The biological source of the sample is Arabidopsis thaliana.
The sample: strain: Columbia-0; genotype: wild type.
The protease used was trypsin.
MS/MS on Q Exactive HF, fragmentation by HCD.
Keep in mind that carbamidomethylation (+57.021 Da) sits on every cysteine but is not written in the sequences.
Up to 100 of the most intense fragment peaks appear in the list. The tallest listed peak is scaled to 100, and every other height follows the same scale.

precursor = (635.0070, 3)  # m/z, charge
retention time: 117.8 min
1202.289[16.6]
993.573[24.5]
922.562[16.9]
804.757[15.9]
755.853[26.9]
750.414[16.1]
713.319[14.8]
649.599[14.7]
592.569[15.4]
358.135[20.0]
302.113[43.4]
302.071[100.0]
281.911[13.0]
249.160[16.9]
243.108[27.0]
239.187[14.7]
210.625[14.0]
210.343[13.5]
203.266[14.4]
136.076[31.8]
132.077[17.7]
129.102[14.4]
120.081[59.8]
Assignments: [(922.56, "y8"), (993.57, "y9"), (243.11, "b2"), (358.14, "b3"), (136.08, "Y immonium")]
Best match: NQDLYYLAADVIHIVR
Probability: 90%
Intensity explained: 21% | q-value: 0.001